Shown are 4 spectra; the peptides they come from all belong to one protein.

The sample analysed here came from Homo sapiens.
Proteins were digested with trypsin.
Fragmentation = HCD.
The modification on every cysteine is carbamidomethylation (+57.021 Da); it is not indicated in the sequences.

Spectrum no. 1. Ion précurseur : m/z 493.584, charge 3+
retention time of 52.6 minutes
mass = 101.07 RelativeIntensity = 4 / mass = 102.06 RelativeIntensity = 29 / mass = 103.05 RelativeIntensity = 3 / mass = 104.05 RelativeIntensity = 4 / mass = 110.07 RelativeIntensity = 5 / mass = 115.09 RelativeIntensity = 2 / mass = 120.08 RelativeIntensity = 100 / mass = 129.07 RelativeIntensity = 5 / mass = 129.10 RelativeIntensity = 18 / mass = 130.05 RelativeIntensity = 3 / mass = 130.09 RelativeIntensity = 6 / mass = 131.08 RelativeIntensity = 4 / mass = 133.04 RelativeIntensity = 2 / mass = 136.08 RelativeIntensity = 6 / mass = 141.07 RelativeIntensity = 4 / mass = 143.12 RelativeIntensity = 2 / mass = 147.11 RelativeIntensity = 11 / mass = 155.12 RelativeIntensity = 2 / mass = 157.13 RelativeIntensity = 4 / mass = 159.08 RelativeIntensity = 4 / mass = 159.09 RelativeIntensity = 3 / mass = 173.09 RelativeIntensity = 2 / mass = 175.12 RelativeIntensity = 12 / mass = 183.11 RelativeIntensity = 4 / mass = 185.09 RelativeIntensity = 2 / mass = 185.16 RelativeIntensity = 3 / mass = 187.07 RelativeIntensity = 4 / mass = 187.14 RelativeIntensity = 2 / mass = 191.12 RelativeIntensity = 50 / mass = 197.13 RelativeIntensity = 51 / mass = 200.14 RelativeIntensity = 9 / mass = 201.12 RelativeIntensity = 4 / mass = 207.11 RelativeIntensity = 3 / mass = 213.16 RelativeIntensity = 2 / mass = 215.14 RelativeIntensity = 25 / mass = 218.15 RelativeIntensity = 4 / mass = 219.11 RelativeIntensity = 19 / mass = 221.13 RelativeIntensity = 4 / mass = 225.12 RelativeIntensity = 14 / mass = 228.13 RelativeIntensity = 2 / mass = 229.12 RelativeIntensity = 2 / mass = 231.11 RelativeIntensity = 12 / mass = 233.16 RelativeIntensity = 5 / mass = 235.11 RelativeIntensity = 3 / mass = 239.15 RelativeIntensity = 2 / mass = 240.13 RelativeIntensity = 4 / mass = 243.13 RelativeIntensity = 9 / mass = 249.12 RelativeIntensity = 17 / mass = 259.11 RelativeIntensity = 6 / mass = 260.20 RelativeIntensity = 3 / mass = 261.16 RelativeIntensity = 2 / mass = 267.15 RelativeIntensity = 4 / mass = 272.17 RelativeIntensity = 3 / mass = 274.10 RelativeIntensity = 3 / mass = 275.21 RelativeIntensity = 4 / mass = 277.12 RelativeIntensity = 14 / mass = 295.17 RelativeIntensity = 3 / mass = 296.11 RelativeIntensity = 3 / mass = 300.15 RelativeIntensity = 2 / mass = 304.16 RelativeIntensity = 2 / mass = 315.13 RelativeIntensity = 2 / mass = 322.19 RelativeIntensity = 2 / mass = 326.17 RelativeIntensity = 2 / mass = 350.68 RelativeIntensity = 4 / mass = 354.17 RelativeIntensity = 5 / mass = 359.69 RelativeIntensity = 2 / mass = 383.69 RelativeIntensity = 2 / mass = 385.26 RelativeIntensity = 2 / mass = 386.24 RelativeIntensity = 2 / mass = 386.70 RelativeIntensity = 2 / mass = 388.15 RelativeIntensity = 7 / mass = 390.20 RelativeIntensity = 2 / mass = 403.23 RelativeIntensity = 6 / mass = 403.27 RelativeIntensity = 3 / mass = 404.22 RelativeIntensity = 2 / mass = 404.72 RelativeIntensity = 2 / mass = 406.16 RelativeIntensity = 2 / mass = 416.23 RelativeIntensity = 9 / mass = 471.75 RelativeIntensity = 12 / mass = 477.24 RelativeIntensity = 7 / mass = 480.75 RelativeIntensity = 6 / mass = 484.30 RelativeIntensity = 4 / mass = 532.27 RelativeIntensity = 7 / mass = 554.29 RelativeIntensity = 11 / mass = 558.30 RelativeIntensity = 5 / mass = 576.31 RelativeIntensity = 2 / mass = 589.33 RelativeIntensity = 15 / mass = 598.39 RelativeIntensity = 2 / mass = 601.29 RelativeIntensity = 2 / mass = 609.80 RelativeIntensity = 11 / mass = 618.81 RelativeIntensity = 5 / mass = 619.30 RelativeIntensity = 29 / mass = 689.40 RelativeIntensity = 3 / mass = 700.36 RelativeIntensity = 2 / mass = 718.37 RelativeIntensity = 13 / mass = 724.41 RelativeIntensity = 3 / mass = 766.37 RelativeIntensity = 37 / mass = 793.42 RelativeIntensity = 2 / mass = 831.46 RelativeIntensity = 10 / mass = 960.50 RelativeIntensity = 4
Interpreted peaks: 147.11: y1, 275.21: y2, 403.27: y3, 589.33: y5, 295.17: y5++, 718.37: y6, 359.69: y6++, 831.46: y7, 416.23: y7++, 960.50: y8, 480.75: y8++, 554.29: y9++, 618.81: y10++, 243.13: b2, 129.10: y1-H2O, 130.09: y1-NH3, 385.26: y3-H2O, 386.24: y3-NH3, 700.36: y6-H2O, 350.68: y6-H2O++, 471.75: y8-H2O++, 609.80: y10-H2O++, 225.12: b2-H2O, 354.17: b3-H2O, 102.06: a1, 215.14: a2, 159.08: int EG-CO, 187.07: int EG, 249.12: int EF-CO, 259.11: int EF-H2O, 277.12: int EF, 300.15: int LEG, 315.13: int GEQ, 388.15: int EFE-H2O, 390.20: int LEF, 406.16: int EFE, 101.07: Imm-Q, 120.08: Imm-F
Peptide matches:
1. ELEFELEGEQKK | firm

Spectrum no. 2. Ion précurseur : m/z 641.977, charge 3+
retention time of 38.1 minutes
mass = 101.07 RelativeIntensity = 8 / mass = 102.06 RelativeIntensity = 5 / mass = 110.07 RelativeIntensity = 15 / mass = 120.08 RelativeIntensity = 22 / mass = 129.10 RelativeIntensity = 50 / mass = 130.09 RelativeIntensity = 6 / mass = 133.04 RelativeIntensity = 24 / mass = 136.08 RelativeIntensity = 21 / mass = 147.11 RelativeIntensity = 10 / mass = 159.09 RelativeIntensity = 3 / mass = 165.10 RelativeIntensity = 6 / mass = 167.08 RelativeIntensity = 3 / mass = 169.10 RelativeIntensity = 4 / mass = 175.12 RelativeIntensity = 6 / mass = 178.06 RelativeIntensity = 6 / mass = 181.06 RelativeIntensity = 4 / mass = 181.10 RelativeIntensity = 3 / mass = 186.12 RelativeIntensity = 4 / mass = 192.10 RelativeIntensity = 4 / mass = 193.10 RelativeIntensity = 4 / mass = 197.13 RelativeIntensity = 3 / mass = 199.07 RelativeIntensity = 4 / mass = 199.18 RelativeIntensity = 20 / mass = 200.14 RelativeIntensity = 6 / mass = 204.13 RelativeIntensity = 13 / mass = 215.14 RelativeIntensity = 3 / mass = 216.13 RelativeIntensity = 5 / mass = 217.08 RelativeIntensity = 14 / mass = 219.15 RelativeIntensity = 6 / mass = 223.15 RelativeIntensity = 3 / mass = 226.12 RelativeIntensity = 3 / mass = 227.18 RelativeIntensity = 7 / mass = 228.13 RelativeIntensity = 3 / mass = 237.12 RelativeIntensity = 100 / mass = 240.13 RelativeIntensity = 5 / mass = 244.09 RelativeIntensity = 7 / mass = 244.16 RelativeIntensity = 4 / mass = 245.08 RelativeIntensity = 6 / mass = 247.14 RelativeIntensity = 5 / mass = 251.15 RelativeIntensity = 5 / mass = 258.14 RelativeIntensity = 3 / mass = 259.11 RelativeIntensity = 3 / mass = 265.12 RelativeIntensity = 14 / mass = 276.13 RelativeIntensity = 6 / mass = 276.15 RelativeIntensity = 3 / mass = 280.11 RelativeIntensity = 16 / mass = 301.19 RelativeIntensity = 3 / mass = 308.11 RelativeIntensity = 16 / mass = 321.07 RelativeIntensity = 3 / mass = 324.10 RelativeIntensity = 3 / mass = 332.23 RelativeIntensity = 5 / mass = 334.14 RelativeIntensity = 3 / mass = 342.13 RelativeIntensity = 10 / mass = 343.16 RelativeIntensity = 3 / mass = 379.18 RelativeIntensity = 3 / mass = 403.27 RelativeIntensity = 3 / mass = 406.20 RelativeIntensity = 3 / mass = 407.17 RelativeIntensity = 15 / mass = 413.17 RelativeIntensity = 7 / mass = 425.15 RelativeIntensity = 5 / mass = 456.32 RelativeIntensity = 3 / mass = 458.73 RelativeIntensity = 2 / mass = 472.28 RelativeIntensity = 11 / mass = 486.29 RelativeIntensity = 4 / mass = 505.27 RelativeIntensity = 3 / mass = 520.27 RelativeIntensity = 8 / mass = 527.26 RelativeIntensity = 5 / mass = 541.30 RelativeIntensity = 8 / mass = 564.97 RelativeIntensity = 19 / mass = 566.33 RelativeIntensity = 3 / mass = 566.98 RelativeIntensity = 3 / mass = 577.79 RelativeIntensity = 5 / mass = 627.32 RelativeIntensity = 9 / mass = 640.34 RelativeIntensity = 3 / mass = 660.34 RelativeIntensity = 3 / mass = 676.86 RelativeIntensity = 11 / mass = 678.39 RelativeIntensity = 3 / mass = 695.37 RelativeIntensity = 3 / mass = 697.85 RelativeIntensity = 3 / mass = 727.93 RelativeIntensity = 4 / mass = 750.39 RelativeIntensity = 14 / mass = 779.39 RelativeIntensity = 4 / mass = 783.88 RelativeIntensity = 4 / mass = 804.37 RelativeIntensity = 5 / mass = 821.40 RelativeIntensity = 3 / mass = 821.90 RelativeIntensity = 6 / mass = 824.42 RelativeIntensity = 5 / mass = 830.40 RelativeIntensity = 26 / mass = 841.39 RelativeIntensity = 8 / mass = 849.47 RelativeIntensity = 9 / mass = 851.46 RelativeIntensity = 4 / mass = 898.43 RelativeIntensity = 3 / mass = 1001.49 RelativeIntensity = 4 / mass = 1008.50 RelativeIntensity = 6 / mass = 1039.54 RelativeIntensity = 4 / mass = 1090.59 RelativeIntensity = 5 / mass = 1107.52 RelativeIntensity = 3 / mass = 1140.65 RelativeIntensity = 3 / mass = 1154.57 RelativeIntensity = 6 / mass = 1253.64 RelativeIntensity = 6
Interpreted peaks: 147.11: y1, 204.13: y2, 332.23: y3, 403.27: y4, 566.33: y5, 695.37: y6, 824.42: y7, 1039.54: y9, 520.27: y9++, 1154.57: y10, 577.79: y10++, 1253.64: y11, 627.32: y11++, 676.86: y12++, 750.39: y13++, 830.40: y14++, 265.12: b2, 425.15: b3, 129.10: y1-H2O, 130.09: y1-NH3, 186.12: y2-H2O, 821.40: y14-H2O++, 821.90: y14-NH3++, 237.12: a2, 407.17: int CFV, 102.06: Imm-E, 120.08: Imm-F, 133.04: Imm-C(cam), 136.08: Imm-Y
Peptide matches:
1. TYCFVVDSKEEYAKGK | firm

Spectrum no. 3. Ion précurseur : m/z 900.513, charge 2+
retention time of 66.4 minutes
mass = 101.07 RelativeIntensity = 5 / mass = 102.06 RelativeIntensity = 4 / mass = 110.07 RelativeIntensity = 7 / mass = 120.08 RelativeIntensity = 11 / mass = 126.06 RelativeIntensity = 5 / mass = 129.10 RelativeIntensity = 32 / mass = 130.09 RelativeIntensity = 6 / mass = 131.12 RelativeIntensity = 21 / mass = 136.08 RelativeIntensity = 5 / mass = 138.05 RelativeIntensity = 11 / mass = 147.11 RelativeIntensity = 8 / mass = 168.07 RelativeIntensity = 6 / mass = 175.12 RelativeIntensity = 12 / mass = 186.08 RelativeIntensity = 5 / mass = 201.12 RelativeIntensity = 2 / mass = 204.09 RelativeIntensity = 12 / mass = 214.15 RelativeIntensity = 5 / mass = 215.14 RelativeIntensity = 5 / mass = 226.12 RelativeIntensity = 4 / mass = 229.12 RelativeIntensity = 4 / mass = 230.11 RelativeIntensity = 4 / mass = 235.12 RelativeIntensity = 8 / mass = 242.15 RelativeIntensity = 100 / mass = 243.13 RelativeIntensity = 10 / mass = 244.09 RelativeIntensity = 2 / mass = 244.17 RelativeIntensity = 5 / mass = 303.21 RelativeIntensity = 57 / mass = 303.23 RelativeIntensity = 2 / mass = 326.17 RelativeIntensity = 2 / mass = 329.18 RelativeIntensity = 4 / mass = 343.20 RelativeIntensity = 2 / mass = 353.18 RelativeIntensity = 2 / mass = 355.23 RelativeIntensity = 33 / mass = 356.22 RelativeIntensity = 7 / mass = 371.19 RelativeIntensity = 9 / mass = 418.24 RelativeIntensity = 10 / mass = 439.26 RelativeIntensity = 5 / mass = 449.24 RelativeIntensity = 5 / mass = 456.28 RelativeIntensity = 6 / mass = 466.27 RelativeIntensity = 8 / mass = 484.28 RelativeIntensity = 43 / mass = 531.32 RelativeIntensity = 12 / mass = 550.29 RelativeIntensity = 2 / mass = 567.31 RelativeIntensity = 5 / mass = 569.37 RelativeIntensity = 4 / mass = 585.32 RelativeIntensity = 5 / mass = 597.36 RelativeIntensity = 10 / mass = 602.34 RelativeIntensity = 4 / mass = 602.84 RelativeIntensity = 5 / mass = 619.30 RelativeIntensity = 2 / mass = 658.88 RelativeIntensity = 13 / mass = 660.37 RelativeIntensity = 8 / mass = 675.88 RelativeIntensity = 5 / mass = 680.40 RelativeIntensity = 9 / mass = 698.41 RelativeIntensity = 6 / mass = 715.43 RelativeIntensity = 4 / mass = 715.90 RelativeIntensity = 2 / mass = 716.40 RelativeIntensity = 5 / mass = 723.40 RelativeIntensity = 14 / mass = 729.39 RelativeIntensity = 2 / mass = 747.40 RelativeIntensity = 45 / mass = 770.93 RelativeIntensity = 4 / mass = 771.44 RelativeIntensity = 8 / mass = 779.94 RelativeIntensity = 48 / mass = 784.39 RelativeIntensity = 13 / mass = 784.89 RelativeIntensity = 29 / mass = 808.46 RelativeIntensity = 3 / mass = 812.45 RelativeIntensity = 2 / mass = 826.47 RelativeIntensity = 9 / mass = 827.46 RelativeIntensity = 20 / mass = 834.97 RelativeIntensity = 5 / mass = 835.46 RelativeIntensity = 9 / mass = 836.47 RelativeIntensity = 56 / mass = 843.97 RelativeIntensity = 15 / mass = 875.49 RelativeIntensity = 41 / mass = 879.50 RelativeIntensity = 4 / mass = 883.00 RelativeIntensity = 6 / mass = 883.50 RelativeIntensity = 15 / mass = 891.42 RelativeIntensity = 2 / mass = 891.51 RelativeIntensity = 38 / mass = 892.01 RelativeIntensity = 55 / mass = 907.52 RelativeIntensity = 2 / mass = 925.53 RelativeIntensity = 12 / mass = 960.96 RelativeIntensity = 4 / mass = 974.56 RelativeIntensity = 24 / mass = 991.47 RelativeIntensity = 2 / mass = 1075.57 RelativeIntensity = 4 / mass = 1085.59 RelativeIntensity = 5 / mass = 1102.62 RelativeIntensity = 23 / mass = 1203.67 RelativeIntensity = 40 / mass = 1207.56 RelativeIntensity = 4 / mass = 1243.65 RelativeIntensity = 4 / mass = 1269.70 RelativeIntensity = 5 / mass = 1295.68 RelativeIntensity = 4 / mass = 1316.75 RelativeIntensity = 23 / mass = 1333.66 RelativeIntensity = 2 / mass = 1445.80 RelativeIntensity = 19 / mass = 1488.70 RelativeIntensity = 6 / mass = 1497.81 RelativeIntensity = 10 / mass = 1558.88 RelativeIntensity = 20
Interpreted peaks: 147.11: y1, 303.21: y2, 418.24: y3, 531.32: y4, 660.37: y5, 747.40: y6, 875.49: y7, 974.56: y8, 1102.62: y9, 1203.67: y10, 602.34: y10++, 1316.75: y11, 658.88: y11++, 1445.80: y12, 723.40: y12++, 1558.88: y13, 779.94: y13++, 843.97: y14++, 242.15: b2, 355.23: b3, 484.28: b4, 597.36: b5, 698.41: b6, 826.47: b7, 925.53: b8, 1269.70: b11, 1497.81: b13, 827.46: b14++, 129.10: y1-H2O, 130.09: y1-NH3, 729.39: y6-H2O, 1085.59: y9-NH3, 834.97: y14-H2O++, 835.46: y14-NH3++, 466.27: b4-H2O, 680.40: b6-H2O, 808.46: b7-H2O, 907.52: b8-H2O, 214.15: a2, 456.28: a4, 569.37: a5, 891.51: p-H2O++, 892.01: p-NH3++, 201.12: int ID-CO, 215.14: int LT, 229.12: int ID, 230.11: int TQ, 243.13: int LE, 329.18: int TQV, 343.20: int LTQ, 353.18: int QLE-H2O, 356.22: int LEL, 371.19: int QLE, 101.07: Imm-Q, 102.06: Imm-E, 602.84: y10++ M+1
Peptide matches:
1. IQLELTQVKSEIDRK | firm

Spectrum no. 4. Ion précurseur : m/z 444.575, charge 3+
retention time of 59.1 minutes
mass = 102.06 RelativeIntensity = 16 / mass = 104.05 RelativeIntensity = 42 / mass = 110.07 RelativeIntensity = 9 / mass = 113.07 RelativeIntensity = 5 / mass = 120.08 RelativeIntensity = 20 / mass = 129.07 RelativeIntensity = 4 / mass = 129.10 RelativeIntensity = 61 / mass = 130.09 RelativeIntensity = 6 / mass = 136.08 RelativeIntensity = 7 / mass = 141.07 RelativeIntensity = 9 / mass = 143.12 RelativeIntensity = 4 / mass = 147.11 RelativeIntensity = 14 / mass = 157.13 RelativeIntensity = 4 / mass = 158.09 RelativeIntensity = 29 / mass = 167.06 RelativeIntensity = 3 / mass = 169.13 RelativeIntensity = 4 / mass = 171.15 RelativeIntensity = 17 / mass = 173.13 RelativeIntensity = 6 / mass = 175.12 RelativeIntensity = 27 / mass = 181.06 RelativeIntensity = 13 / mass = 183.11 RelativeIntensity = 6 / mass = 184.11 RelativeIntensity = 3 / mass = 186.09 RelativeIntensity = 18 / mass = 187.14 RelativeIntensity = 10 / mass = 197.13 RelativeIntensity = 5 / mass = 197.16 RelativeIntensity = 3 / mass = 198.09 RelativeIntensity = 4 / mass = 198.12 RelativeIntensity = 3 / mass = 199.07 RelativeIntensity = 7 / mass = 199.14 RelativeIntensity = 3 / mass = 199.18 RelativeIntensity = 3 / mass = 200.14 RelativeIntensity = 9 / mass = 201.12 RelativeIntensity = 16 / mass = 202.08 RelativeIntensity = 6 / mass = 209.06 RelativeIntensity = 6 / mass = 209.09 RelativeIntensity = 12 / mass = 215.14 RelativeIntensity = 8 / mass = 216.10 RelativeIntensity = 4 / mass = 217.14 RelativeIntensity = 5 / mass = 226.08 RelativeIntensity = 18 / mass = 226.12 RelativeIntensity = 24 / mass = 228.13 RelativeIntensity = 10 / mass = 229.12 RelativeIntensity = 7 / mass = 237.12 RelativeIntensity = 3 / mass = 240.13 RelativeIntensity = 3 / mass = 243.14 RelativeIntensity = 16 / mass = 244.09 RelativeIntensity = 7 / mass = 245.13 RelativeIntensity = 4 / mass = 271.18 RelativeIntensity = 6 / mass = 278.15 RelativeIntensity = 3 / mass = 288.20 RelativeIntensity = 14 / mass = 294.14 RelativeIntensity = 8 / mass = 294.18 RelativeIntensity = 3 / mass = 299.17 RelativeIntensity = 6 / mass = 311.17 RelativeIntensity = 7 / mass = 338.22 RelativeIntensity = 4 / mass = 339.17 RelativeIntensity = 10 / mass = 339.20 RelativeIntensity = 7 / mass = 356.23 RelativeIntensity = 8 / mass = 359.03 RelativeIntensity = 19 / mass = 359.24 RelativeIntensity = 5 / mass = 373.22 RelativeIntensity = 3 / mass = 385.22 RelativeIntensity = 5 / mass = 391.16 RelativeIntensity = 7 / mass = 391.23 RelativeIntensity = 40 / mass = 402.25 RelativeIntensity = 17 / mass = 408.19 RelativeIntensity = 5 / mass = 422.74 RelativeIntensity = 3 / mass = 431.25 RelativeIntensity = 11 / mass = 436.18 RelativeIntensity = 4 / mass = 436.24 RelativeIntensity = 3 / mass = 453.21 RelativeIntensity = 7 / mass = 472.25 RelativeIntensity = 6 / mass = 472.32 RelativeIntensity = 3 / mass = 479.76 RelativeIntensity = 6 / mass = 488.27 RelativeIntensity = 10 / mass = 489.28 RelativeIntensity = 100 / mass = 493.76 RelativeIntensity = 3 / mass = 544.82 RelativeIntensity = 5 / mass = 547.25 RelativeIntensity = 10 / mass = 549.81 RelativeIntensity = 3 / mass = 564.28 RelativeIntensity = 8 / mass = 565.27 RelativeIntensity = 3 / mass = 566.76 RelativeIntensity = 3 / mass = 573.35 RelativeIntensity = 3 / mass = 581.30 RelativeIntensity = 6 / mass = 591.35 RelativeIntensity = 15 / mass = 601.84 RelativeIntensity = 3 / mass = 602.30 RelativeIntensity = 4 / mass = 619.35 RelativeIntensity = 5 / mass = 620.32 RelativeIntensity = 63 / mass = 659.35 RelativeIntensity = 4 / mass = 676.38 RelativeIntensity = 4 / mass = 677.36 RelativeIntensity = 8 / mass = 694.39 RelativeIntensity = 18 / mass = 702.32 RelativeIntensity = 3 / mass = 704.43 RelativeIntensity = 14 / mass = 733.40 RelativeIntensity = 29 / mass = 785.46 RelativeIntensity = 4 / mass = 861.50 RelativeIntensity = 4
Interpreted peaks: 175.12: y1, 288.20: y2, 402.25: y3, 489.28: y4, 620.32: y5, 733.40: y6, 861.50: y7, 431.25: y7++, 488.27: y8++, 544.82: y9++, 601.84: y10++, 244.09: b2, 158.09: y1-NH3, 271.18: y2-NH3, 385.22: y3-NH3, 472.25: y4-NH3, 602.30: y5-H2O, 422.74: y7-NH3++, 479.76: y8-NH3++, 226.08: b2-H2O, 339.17: b3-H2O, 453.21: b4-H2O, 581.30: b5-H2O, 694.39: b6-H2O, 102.06: a1, 216.10: a2, 200.14: int NL-CO, 202.08: int SN, 228.13: int NL, 243.14: int NK, 356.23: int LNK, 373.22: int KLM, 104.05: Imm-M
Peptide matches:
1. ENLNKLMSNLR | firm

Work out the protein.
Myosin-3 (MYH3, P11055).